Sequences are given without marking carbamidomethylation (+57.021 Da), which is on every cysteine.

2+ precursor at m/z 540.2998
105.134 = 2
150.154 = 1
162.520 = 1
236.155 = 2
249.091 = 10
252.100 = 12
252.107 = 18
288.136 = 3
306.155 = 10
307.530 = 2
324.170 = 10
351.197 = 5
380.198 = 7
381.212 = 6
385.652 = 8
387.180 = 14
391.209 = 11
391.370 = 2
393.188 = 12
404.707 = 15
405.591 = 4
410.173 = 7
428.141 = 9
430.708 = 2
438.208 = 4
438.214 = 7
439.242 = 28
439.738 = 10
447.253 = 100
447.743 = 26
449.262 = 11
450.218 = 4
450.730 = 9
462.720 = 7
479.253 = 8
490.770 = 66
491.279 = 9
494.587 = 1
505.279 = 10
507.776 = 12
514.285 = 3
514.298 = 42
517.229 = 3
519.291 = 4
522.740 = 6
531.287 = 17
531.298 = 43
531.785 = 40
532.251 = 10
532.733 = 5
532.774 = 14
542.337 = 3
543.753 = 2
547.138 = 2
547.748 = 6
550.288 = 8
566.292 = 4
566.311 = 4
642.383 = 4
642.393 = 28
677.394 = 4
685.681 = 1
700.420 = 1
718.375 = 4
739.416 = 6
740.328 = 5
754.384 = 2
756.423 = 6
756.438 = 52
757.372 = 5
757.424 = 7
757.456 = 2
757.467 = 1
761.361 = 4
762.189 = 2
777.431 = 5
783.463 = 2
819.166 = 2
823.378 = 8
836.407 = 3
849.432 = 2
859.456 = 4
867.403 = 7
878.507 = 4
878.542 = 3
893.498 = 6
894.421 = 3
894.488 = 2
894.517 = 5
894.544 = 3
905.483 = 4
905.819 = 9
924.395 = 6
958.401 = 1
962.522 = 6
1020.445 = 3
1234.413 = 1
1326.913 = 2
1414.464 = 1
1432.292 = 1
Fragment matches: 447.25 y7(2+), 490.77 y8(2+), 756.44 y6, 531.30 p-18(2+), 514.30 y4, 531.79 p-17(2+), 642.39 y5, 306.16 b3-18, 324.17 b3, 739.42 y6-17, 893.50 y7, 962.52 y8-18, 905.48 b8, 438.21 b4, 566.31 b5
Possible peptides:
1. VSHNKPLER (near certain)
Formula: C46H78N16O14; Monoisotopic mass: 1078.5883 Da; Precursor error: -3.0 ppm; Matched intensity: 45%; Observed mass: 1078.585 Da

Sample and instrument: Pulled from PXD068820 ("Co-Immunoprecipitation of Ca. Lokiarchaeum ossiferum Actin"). Species of origin: Candidatus Lokiarchaeum ossiferum. Sample conditions: material: formaldehyde-crosslinked cell lysate; treatment: anti-Lokiactin antibody pull-down; extract: immunoprecipitation, on-bead digest. The digesting enzyme was trypsin. MS used: timsTOF HT.